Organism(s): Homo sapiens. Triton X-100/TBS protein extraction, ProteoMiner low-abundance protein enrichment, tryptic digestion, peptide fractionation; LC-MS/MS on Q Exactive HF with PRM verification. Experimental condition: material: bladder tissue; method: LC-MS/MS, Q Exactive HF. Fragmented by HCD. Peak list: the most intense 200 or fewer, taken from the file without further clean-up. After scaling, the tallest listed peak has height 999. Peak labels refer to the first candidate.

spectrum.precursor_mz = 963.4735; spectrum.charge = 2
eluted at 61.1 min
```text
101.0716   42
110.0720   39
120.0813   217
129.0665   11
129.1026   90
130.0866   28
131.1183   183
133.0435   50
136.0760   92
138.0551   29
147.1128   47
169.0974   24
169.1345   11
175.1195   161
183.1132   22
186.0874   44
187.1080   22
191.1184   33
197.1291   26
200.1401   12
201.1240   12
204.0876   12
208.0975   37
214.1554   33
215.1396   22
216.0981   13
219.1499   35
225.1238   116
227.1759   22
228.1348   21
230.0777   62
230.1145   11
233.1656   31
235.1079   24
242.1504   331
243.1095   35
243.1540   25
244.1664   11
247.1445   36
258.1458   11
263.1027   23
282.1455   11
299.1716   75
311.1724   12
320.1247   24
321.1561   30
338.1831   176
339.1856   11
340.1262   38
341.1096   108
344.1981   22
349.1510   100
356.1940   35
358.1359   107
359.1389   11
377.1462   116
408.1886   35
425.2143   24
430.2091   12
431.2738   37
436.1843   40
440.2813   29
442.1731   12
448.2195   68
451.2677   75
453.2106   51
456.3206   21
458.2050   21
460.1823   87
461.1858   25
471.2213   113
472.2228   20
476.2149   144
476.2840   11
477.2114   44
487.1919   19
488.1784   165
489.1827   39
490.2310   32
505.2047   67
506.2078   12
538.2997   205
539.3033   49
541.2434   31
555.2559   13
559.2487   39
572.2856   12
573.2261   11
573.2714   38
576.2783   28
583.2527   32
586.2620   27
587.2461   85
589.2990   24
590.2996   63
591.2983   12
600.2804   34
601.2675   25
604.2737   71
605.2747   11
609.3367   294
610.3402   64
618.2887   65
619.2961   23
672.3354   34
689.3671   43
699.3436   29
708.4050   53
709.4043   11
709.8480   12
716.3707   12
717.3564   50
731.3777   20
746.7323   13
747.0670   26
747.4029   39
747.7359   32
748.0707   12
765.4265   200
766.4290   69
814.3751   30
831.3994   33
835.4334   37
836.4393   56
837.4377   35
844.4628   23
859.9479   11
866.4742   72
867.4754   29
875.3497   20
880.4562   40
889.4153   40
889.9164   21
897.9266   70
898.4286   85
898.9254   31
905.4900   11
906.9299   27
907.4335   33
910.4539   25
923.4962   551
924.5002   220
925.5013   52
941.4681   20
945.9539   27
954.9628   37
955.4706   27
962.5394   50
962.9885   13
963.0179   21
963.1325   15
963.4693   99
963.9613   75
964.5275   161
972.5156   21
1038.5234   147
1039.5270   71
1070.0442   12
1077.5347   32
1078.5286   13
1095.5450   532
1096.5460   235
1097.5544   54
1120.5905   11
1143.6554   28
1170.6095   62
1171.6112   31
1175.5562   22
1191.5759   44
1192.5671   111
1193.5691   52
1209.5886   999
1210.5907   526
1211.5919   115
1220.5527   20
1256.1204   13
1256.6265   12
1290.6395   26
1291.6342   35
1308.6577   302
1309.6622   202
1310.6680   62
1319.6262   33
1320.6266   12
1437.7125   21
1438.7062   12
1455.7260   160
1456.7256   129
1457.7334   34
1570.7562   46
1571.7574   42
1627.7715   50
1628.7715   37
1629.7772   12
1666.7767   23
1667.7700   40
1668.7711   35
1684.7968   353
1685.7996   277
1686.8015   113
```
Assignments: 175.1195 (y1), 338.1831 (y2), 451.2677 (y3), 538.2997 (y4), 609.3367 (y5), 708.4050 (y6), 765.4265 (y7), 866.4742 (y8), 923.4962 (y9), 1038.5234 (y10), 1095.5450 (y11), 1209.5886 (y12), 1308.6577 (y13), 1455.7260 (y14), 1570.7562 (y15), 1627.7715 (y16), 1684.7968 (y17), 906.9299 (y18++), 242.1504 (b2), 299.1716 (b3), 356.1940 (b4), 471.2213 (b5), 618.2887 (b6), 717.3564 (b7), 831.3994 (b8), 321.1561 (y2-NH3), 905.4900 (y9-H2O), 1077.5347 (y11-H2O), 1191.5759 (y12-H2O), 1192.5671 (y12-NH3), 1290.6395 (y13-H2O), 1291.6342 (y13-NH3), 1437.7125 (y14-H2O), 1666.7767 (y17-H2O), 1667.7700 (y17-NH3), 897.9266 (y18-H2O++), 225.1238 (b2-NH3), 282.1455 (b3-NH3), 453.2106 (b5-H2O), 600.2804 (b6-H2O), 601.2675 (b6-NH3), 699.3436 (b7-H2O), 214.1554 (a2), 689.3671 (a7), 954.9628 (precursor-NH3++), 963.4693 (precursor++), 183.1132 (SI-H2O internal), 186.0874 (QG internal), 201.1240 (SI internal), 216.0981 (GTG internal), 219.1499 (FV-CO internal), 228.1348 (GVA internal), 230.0777 (GGD internal), 235.1079 (DF-CO internal), 243.1095 (QGG internal), 247.1445 (FV internal), 258.1458 (TGV internal), 263.1027 (DF internal), 320.1247 (GDF internal), 358.1359 (QGGD internal), 377.1462 (GGDF internal), 476.2149 (DFVN internal), 101.0716 (immonium Q), 120.0813 (immonium F), 136.0760 (immonium Y), 243.1540 (b2 iso1), 339.1856 (y2 iso1), 359.1389 (QGGD internal iso1), 472.2228 (b5 iso1), 539.3033 (y4 iso1), 610.3402 (y5 iso1), 619.2961 (b6 iso1), 709.4043 (y6 iso1), 766.4290 (y7 iso1), 867.4754 (y8 iso1), 898.4286 (y18-H2O++ iso1), 898.9254 (y18-H2O++ iso2), 907.4335 (y18++ iso1), 924.5002 (y9 iso1), 925.5013 (y9 iso2), 955.4706 (precursor-NH3++ iso1), 1039.5270 (y10 iso1), 1078.5286 (y11-H2O iso1), 1096.5460 (y11 iso1), 1097.5544 (y11 iso2), 1193.5691 (y12-NH3 iso1), 1210.5907 (y12 iso1), 1211.5919 (y12 iso2), 1309.6622 (y13 iso1), 1310.6680 (y13 iso2), 1438.7062 (y14-H2O iso1), 1456.7256 (y14 iso1), 1457.7334 (y14 iso2), 1571.7574 (y15 iso1), 1628.7715 (y16 iso1), 1629.7772 (y16 iso2), 1668.7711 (y17-NH3 iso1), 1685.7996 (y17 iso1), 1686.8015 (y17 iso2)
Ranking:
1) IQGGDFVNGDGTGVASIYR (prob. 99%)
PTMs: none
Bonds covered: 18 of 18
Source protein: Peptidyl-prolyl cis-trans isomerase H (PPIH, O43447)
Residues: 74-92
Taxon: Homo sapiens
Residues the ladder does not order: none